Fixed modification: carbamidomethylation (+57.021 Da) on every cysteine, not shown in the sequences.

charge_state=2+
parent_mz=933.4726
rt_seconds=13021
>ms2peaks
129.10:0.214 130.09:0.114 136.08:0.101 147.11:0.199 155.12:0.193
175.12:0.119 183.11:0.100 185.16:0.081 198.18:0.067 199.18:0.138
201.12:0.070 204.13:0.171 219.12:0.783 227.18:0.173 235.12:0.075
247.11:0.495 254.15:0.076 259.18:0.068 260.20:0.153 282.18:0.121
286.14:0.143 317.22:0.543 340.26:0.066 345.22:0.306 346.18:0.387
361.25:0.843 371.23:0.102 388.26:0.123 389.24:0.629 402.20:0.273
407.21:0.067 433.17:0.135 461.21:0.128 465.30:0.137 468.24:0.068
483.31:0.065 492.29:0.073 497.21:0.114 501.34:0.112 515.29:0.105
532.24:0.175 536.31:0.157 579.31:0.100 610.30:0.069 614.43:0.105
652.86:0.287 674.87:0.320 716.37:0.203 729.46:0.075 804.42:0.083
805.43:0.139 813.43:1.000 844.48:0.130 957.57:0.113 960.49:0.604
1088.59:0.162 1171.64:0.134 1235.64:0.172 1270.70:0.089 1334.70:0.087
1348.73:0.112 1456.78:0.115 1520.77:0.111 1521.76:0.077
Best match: M(ox)VVDAVM(ox)MLDDLLQLK, 95%
Modified residues: oxidation on M1 and oxidation on M7; Elemental formula: C80H140N18O26S3; Monoisotopic mass: 1864.9348 Da; Precursor error: -2.2 ppm; Bonds covered: 14 of 15; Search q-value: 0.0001; From protein: T-complex protein 1 subunit eta (CCT7, A0A674GL02); Position in protein: 178-193; Organism: Taeniopygia guttata; Precursor neutral mass: 1864.931 Da
Peak labels: 147.11: y1, 260.20: y2, 388.26: y3, 501.34: y4, 614.43: y5, 729.46: y6, 844.48: y7, 957.57: y8, 1088.59: y9, 1235.64: y10, 1334.70: y11, 1520.77: y13, 247.11: b2, 346.18: b3, 461.21: b4, 532.24: b5, 129.10: y1-H2O, 130.09: y1-NH3, 371.23: y3-NH3, 1171.64: y10-CH4SO, 1270.70: y11-CH4SO, 1456.78: y13-CH4SO, 183.11: b2-CH4SO, 282.18: b3-CH4SO, 468.24: b5-CH4SO, 219.12: a2, 286.14: internal VDA, 433.17: internal DAVM(ox)

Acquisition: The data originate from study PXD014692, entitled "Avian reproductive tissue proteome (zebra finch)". Origin (species): Taeniopygia guttata. The study characterises the germline-restricted chromosome (GRC) of the zebra finch and tests whether GRC-linked gene paralogs are translated. Testes from seven males and ovaries from two females were analysed by gel-fractionated shotgun proteomics, searching for peptides specific to GRC-linked versus autosomal paralogs. Proteins were subjected to digestion with trypsin. Spectra were acquired by HCD fragmentation; the instrument was Q Exactive.